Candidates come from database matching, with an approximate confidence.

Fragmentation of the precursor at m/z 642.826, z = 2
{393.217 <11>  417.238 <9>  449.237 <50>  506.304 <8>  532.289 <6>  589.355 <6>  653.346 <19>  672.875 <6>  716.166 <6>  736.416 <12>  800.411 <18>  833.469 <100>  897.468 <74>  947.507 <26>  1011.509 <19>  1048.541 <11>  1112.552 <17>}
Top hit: TATNPFM(+15.99)LAFR
Reliability: 99%
Molecular formula: C58H89N15O16S
Calculated mass: 1283.6332 Da
Intensity explained: 91%
Cleavages seen: 7 of 10
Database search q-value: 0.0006
Observed mass: 1283.637 Da
Specificity: one end was not made by the enzyme
Order taken from the database: T1-A2, A9-R11
Identified fragments: y3 at 393.217; y4 at 506.304; y5 at 653.346; y6 at 800.411; y7 at 897.468; y7 2+ at 449.237; y8 at 1011.509; y9 at 1112.552; y6-CH4SO at 736.416; y7-CH4SO at 833.469; y7-CH4SO 2+ at 417.238; y8-CH4SO at 947.507

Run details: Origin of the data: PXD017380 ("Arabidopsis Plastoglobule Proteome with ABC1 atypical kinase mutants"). Species: Arabidopsis thaliana. Experimental condition: strain: Col-0; time: 2.5 weeks growth; medium: soil, 16 hour photoperiod. The protease here was trypsin. Instrument of acquisition: Q Exactive.